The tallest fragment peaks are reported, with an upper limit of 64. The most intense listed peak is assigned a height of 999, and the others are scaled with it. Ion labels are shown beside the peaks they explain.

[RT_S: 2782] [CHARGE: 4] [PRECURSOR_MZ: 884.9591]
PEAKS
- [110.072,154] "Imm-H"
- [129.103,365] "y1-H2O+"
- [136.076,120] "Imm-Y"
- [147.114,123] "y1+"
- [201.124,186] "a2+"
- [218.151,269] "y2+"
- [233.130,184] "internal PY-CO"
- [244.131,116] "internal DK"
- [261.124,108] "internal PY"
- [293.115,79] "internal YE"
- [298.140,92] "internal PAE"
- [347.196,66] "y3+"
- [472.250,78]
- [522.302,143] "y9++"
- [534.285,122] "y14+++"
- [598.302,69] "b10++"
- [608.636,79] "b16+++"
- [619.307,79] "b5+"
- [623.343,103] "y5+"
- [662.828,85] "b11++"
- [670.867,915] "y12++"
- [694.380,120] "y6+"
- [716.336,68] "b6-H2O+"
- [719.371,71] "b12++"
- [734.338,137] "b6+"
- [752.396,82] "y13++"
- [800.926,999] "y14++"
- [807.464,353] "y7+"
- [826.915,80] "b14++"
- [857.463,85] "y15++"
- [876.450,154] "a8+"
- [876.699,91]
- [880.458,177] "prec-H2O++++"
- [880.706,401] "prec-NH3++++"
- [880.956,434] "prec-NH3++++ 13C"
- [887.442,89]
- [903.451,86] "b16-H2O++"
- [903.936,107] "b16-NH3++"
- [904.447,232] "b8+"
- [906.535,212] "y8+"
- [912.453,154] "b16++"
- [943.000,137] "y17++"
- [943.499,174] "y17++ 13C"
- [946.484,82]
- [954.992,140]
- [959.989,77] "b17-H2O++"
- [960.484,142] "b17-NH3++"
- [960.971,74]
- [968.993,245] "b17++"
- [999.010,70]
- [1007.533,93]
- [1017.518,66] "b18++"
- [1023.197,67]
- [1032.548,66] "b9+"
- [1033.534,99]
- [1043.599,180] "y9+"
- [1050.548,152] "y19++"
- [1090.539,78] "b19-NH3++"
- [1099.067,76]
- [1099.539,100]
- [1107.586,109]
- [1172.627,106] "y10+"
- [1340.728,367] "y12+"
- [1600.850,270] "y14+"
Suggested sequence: EVDKFN(+0.98)GLKYELSQNGLPYPAEHVLAYLEAK
Conf.: 98%
PTMs: deamidation on N6; Formula: C163H246N38O50; Share of listed intensity explained: 89%; Bonds covered: 21 of 30; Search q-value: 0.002; Protein match: NADH-FMN oxidoreductase RutF, flavin reductase (DIM6/NTAB) family (SAMN02745219_01641, A0A1M6G5Z1); Precursor neutral mass: 3535.807 Da; Order not fixed by the main ion series: E1-F5, G7-L8, S13-Q14, N15-G16, P20-A21, Y27-L28

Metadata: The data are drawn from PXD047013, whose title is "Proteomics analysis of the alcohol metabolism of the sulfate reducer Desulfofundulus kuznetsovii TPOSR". The sample is from Desulfofundulus sp. TPOSR. Digested with trypsin. Mass spectrometer: Orbitrap Exploris 480. Fragmentation method: HCD.